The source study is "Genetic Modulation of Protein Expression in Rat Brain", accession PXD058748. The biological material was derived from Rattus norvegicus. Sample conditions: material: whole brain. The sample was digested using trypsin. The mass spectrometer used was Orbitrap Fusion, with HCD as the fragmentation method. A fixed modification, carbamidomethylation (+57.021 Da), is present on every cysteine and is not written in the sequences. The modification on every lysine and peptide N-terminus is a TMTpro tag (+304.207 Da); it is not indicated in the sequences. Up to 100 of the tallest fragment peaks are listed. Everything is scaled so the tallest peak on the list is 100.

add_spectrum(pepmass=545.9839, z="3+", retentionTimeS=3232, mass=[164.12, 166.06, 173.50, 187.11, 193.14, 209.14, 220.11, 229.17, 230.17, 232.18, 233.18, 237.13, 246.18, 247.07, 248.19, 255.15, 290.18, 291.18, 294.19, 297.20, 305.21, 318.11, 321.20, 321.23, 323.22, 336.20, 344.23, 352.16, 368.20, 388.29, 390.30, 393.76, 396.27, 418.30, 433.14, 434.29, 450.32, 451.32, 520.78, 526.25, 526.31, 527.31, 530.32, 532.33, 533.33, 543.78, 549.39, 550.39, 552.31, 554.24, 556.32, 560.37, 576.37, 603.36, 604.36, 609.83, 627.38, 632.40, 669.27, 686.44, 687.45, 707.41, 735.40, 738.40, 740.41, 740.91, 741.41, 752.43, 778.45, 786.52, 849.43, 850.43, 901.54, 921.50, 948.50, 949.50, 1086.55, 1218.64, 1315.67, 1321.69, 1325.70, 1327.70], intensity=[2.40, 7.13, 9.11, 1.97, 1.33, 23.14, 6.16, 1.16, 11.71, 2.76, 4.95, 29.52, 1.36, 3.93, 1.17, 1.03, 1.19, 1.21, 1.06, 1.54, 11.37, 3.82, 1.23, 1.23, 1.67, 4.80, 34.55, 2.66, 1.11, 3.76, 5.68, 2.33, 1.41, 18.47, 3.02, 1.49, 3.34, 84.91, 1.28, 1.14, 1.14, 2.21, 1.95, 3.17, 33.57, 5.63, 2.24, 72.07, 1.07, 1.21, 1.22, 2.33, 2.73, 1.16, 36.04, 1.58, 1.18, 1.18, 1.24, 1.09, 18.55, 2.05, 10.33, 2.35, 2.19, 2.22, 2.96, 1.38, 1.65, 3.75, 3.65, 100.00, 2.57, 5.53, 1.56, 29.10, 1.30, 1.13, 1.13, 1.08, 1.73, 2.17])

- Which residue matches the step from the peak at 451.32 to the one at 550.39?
  Gap 99.07: valine (V), residue mass 99.07.

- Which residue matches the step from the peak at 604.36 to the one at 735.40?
  The gap is 131.04, which matches methionine (M), residue mass 131.04.

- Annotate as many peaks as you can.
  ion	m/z
y(1)	451.32
y(2)	550.39
y(3)	687.45
y(3)^2	344.23
y(4)	786.52
y(4)^2	393.76
y(5)	901.54
y(7)^2	552.31
y(8)	1218.64
y(8)^2	609.83
b(1)	418.30
b(2)	533.33
b(3)	604.36
b(4)	735.40
b(5)	850.43
b(6)	949.50
b(7)	1086.55
b(7)^2	543.78
y(1)-NH3	434.29
a(1)	390.30
a(3)	576.37
a(4)	707.41
a(6)	921.50
internal VH-CO	209.14
internal VH	237.13
internal MD	247.07
internal DAM	318.11
internal VHV	336.20
internal DVH	352.16
internal DAMD	433.14
cleaved tag	305.21

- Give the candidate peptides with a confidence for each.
  - IDAMDVHVK (almost certain, 99%)

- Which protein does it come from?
  Prolow-density lipoprotein receptor-related protein 1 (Lrp1, G3V928), residues 3903 to 3911.

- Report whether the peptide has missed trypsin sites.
  None.

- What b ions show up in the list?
  b1, b2, b3, b4, b5, b6 and b7.

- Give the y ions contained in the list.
  y1, y2, y3, y4, y5, y7 and y8.